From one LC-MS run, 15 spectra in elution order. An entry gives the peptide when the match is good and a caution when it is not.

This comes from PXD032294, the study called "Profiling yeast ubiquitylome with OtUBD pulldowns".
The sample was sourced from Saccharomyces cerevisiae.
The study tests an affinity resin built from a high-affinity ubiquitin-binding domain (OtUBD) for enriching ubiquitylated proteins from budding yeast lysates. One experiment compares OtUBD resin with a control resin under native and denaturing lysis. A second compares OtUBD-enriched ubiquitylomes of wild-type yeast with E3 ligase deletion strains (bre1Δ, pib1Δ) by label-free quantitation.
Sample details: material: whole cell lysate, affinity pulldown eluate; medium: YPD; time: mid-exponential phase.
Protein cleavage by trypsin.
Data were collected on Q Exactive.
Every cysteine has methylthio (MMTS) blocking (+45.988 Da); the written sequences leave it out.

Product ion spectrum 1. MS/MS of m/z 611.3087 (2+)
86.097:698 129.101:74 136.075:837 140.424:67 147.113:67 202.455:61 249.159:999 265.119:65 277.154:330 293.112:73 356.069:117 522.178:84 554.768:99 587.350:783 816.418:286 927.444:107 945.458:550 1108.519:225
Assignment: IYENDPNTKK
Assignment confidence: 0.99
Fragment annotation: y1 = 147.113, y5 = 587.350, y7 = 816.418, y8 = 945.458, y9 = 1108.519, y9^2 = 554.768, b2 = 277.154, y1-H2O = 129.101, y8-H2O = 927.444, a2 = 249.159, int YE-CO = 265.119, int YE = 293.112, int YEND = 522.178, imm(L/I) = 86.097, imm(Y) = 136.075

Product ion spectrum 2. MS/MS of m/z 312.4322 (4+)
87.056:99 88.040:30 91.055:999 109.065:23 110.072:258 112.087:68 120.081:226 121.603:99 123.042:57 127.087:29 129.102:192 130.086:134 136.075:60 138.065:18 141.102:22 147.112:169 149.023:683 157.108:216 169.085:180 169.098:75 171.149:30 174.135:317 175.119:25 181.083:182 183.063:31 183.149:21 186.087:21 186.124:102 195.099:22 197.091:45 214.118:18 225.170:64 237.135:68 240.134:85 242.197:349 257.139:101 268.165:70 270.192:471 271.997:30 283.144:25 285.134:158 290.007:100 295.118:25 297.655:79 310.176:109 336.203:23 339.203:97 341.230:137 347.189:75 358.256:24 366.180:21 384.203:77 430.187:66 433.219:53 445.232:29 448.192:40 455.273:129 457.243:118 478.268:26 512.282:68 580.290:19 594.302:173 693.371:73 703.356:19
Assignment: RIANVVHFYK
Assignment confidence: 0.99
Fragment annotation: y1 = 147.112, y2 = 310.176, y3 = 457.243, y4 = 594.302, y4^2 = 297.655, y5 = 693.371, y5^2 = 347.189, b2 = 270.192, b3 = 341.230, b4 = 455.273, y1-H2O = 129.102, y1-NH3 = 130.086, y7-NH3^2 = 445.232, b2-NH3^2 = 127.087, a2 = 242.197, int VVH = 336.203, int VHF = 384.203, imm(N) = 87.056, imm(H) = 110.072, imm(R-NH3) = 112.087, imm(F) = 120.081, imm(Y) = 136.075

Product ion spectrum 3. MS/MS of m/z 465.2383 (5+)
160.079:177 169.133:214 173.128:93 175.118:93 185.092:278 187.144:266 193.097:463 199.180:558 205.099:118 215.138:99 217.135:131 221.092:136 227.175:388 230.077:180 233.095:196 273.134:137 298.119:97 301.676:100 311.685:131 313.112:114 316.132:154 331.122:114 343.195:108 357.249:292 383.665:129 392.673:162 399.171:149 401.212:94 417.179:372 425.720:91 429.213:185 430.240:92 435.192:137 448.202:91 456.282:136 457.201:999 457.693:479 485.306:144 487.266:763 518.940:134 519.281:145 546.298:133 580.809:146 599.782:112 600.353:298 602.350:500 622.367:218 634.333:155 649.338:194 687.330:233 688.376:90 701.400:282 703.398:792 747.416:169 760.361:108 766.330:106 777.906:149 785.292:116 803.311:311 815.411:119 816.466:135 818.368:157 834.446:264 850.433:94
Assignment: MTTTIGYGSLHAGSHSVHGAPLK
Assignment confidence: 0.90
Fragment annotation: y3 = 357.249, y5 = 485.306, y6 = 622.367, y6^2 = 311.685, y12^2 = 580.809, y13^2 = 649.338, y16^2 = 777.906, y16^3 = 518.940, b2 = 233.095, b4 = 435.192, y17-H2O^2 = 850.433, b3-H2O = 316.132, b4-H2O = 417.179, a2 = 205.099

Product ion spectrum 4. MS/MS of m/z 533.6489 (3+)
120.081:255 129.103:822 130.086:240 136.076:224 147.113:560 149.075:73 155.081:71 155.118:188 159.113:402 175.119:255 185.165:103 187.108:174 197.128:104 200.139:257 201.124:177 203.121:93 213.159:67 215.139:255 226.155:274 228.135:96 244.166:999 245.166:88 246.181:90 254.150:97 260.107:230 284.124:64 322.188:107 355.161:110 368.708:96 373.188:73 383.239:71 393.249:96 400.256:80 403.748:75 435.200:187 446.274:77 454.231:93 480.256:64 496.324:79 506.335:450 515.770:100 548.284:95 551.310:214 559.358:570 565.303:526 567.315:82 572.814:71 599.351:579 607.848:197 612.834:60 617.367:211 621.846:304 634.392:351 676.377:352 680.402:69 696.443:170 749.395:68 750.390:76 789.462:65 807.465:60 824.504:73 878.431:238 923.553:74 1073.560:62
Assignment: YRDLKPGEAVIIPK
Assignment confidence: 0.99
Fragment annotation: y1 = 147.113, y2 = 244.166, y9 = 923.553, b3 = 435.200, b4 = 548.284, b5 = 676.377, b8^2 = 480.256, b9^2 = 515.770, b10^2 = 565.303, b11^2 = 621.846, y1-H2O = 129.103, y1-NH3 = 130.086, y2-H2O = 226.155, b11-H2O^2 = 612.834, int PGE = 284.124, int PGEA = 355.161, int PGEAV = 454.231, int PGEAVI = 567.315, imm(Y) = 136.076, y2 isotope = 245.166

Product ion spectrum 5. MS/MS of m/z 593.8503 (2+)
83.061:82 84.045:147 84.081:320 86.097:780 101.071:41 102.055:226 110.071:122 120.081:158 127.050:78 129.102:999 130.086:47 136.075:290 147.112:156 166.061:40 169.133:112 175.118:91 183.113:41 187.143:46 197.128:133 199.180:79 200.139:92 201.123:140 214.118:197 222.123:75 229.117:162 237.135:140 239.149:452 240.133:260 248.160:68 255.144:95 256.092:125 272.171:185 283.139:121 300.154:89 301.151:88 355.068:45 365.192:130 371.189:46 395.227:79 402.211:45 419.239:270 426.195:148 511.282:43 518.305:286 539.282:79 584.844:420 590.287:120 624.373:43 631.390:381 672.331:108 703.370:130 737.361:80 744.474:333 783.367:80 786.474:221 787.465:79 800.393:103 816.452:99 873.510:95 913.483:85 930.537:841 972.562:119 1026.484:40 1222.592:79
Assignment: QKGEILVFPR
Assignment confidence: 0.99
Fragment annotation: y1 = 175.118, y2 = 272.171, y3 = 419.239, y4 = 518.305, y5 = 631.390, y6 = 744.474, y7 = 873.510, y8 = 930.537, y2-NH3 = 255.144, y3-NH3 = 402.211, b2-H2O = 239.149, b2-NH3 = 240.133, b4-NH3 = 426.195, b5-NH3 = 539.282, a1 = 101.071, precursor-H2O^2 = 584.844, imm(E-H2O) = 84.045, imm(K-NH3) = 84.081, imm(L/I) = 86.097, imm(E) = 102.055, imm(F) = 120.081
Probably mixed in: LDAALLQEASR/2 at m/z 593.83, with b2 = 229.117, b3 = 300.154, b4 = 371.189, y5 = 590.287, y6 = 703.370, y7 = 816.452

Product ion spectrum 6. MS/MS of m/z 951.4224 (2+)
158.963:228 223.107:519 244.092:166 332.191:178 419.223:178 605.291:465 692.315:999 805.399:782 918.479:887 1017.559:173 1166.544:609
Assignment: SYNENQCVIISGESGAGK
Assignment confidence: 0.90
Fragment annotation: y4 = 332.191, y5 = 419.223, y7 = 605.291, y8 = 692.315, y9 = 805.399, y10 = 918.479, y11 = 1017.559, y12 = 1166.544, a2 = 223.107, int NE = 244.092

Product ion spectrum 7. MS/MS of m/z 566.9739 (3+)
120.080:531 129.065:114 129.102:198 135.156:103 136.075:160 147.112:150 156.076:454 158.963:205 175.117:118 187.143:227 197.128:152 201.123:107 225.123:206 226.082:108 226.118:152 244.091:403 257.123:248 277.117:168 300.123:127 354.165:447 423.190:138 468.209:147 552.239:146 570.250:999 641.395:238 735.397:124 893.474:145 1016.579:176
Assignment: LTGKQIVFEIPSETH
Assignment confidence: 0.90
Fragment annotation: y1 = 156.076, y2 = 257.123, y2^2 = 129.065, y5 = 570.250, b6 = 641.395, b9 = 1016.579, y5-H2O = 552.239, b2-H2O = 197.128, a2 = 187.143, int FE = 277.117, imm(F) = 120.080

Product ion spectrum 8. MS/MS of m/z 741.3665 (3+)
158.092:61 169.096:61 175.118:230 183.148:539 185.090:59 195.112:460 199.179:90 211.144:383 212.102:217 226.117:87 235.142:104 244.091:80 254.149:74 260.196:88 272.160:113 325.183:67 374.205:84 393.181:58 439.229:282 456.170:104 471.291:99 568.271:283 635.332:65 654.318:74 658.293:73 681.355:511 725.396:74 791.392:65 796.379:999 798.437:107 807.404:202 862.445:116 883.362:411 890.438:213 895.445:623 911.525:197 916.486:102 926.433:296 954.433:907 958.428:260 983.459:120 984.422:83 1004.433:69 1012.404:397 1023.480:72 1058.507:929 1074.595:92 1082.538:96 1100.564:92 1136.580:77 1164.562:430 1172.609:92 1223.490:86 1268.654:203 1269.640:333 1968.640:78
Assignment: LRDM[Oxidation]TYSAPIYVDIEYTR
Assignment confidence: 0.90
Fragment annotation: y1 = 175.118, y3 = 439.229, y4 = 568.271, y5 = 681.355, y7 = 895.445, y8 = 1058.507, y10 = 1268.654, b8 = 954.433, b10 = 1164.562, y1-NH3 = 158.092, b8-CH4SO = 890.438, b10-CH4SO = 1100.564, a8 = 926.433, a10 = 1136.580, int AP = 169.096, int PI-CO = 183.148, int PI = 211.144, int PIY = 374.205

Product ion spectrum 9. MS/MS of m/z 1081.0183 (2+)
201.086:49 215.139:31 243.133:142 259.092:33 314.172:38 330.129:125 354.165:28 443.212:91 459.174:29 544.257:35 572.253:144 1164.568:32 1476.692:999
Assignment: LEAEEIPSEDQNEFLLER
Assignment confidence: 0.90
Fragment annotation: y12 = 1476.692, b2 = 243.133, b3 = 314.172, b4 = 443.212, b5 = 572.253, a2 = 215.139, a5 = 544.257, int EA = 201.086, int EE = 259.092, int EAE = 330.129, int EAEE = 459.174

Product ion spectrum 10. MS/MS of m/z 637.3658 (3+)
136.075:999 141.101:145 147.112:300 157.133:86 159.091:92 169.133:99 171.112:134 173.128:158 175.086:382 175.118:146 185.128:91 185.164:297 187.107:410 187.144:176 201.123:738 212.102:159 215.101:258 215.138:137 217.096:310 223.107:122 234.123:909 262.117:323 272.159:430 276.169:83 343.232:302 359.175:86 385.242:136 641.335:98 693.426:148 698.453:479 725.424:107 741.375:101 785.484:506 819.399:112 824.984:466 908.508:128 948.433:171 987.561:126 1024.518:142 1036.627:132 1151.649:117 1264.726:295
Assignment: NFSLAIIDKNTGLTFKK
Assignment confidence: 0.90
Fragment annotation: y1 = 147.112, y6 = 693.426, y8 = 908.508, y9 = 1036.627, y10 = 1151.649, y11 = 1264.726, y15^2 = 824.984, b2 = 262.117, a2 = 234.123, int SLA = 272.159, int SLAI = 385.242

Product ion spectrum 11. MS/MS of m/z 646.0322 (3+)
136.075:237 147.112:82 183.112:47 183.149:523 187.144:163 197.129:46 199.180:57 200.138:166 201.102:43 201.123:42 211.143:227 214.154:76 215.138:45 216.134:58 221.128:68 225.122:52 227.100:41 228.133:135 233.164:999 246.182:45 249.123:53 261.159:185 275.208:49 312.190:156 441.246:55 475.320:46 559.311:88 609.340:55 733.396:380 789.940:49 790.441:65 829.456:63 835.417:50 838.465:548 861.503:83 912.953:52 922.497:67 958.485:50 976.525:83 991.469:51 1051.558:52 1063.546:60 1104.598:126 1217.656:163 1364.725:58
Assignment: FIPLTFLQDKEELSKK
Assignment confidence: 0.99
Fragment annotation: y1 = 147.112, y2 = 275.208, y4 = 475.320, y6 = 733.396, y7 = 861.503, y8 = 976.525, y9 = 1104.598, y10 = 1217.656, y10^2 = 609.340, y11 = 1364.725, y13^2 = 789.940, y14^2 = 838.465, y14^3 = 559.311, b2 = 261.159, y14-H2O^2 = 829.456, a2 = 233.164, int LS-H2O = 183.112, int IP-CO = 183.149, int LT-CO = 187.144, int LT-H2O = 197.129, int LS = 201.123, int IP = 211.143, int LT = 215.138, int SK = 216.134, int TF-CO = 221.128, int TF = 249.123, int PLT = 312.190, y13^2 isotope = 790.441

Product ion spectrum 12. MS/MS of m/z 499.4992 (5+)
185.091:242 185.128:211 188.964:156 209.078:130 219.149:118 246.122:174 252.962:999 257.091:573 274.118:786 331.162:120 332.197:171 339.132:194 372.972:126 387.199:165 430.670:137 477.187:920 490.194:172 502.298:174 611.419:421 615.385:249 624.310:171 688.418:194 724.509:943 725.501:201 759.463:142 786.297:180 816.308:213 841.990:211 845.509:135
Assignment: ALAIFVPVPSLAGFHKVQTKLTR
Assignment confidence: 0.60
Fragment annotation: y7 = 845.509, y15^2 = 841.990, b2 = 185.128, b6 = 615.385

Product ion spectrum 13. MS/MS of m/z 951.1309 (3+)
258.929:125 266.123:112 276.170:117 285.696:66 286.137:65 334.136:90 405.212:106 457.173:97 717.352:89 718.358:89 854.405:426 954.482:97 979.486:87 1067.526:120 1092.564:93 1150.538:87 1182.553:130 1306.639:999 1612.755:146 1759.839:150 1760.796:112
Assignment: FKELQDFAIFTTDLDNVHDENIAR
Assignment confidence: 0.90
Fragment annotation: y6 = 717.352, y7 = 854.405, y9 = 1067.526, y10 = 1182.553, y14 = 1612.755, y15 = 1759.839, b2 = 276.170, b3 = 405.212, b8 = 979.486, b9 = 1092.564

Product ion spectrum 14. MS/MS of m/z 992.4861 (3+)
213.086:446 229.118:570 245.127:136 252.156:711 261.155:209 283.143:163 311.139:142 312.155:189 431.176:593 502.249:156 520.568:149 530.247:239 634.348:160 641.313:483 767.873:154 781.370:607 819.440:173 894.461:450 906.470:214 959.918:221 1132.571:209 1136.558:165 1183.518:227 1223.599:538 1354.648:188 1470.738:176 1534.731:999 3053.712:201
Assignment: DLSDVPLSDLDGTIPDVSTESGQLM[Oxidation]INK
Assignment confidence: 0.90
Fragment annotation: y2 = 261.155, y5 = 634.348, y7 = 819.440, y8 = 906.470, y10 = 1136.558, y11 = 1223.599, y14 = 1534.731, y14^2 = 767.873, b2 = 229.118, b4 = 431.176, b5 = 530.247, y14-CH4SO = 1470.738, a5 = 502.249, int PD = 213.086, int DVP = 312.155, int PLSDLD = 641.313

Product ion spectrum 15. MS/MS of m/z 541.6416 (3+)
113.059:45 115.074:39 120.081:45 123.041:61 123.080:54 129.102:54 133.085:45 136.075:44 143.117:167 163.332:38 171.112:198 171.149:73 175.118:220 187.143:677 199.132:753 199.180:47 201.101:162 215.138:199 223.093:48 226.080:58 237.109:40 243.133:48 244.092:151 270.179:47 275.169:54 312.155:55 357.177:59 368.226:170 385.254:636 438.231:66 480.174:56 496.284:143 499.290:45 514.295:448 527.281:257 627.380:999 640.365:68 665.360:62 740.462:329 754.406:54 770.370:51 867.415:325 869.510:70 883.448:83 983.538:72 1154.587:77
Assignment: IGVADAINELLEPIR
Assignment confidence: 0.99
Fragment annotation: y1 = 175.118, y3 = 385.254, y4 = 514.295, y5 = 627.380, y6 = 740.462, y7 = 869.510, y8 = 983.538, b2 = 171.112, b3 = 270.179, b6 = 527.281, b7 = 640.365, b8 = 754.406, b9 = 883.448, y3-NH3 = 368.226, y4-H2O = 496.284, b5-H2O = 438.231, a2 = 143.117, int EL-CO = 215.138, int NE-H2O = 226.080, int EL = 243.133, int NE = 244.092, int INE = 357.177